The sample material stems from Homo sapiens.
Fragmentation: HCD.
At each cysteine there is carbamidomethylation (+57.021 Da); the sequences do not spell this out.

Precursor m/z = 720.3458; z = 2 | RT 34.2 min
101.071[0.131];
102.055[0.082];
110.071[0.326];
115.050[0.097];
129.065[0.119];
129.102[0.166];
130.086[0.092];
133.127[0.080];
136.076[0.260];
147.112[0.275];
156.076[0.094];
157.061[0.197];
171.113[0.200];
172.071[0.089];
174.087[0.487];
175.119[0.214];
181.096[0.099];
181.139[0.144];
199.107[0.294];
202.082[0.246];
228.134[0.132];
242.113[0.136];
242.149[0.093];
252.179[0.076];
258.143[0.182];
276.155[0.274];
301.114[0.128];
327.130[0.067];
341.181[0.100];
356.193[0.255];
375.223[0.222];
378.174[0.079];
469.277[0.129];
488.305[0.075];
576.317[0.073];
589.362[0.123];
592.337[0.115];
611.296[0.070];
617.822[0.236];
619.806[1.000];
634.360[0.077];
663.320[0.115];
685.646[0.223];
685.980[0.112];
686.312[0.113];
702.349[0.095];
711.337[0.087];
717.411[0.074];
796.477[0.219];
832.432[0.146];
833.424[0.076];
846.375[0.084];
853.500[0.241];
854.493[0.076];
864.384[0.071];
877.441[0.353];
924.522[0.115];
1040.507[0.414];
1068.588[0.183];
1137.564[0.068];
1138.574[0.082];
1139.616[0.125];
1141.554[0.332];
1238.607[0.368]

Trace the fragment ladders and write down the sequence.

The neutral mass of the precursor (m/z 720.3458, 2+) is 1438.677 Da.

y ions: C-terminus first, starting mass water plus a proton (19.018):
y1 147.112: +128.094 = K
y2 276.155: +129.043 = E
y3 375.223: +99.068 = V
y4 488.305: +113.082 = L/I
y6 717.411: +229.106 = a gap, perhaps Q + T
y7 877.441: +160.030 = C(+57.02)
y8 1040.507: +163.066 = Y
y9 1141.554: +101.047 = T
y10 1238.607: +97.053 = P
The gap from the last y ion to the whole peptide (MH+) is 201.08, which corresponds to a gap, perhaps N + S

Combined: <201.08>PTYC<229.106>LVEK. These steps give only the mass of each gap. Leu and Ile weigh the same, so both are written L.

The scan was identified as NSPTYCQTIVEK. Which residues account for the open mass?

201.08 = NS (calculated 201.075)
229.106 = QT (calculated 229.106)
Its calculated mass is 1438.676 Da, and the precursor gives 1438.677.

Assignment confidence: 99%
Assignments:
- 619.806: y10++
- 174.087: a2
- 1040.507: y8
- 1238.607: y10
- 877.441: y7
- 1141.554: y9
- 199.107: PT internal
- 147.112: y1
- 276.155: y2
- 136.076: imm(Y)
- 202.082: b2
- 375.223: y3
- 171.113: PT-CO internal
- 258.143: y2-H2O
- 129.102: y1-H2O
- 101.071: imm(Q)
- 663.320: y11++
- 181.096: PT-H2O internal
- 130.086: y1-NH3
- 711.337: prec-H2O++
- 102.055: imm(E)
- 488.305: y4
- 717.411: y6
- 611.296: y10-NH3++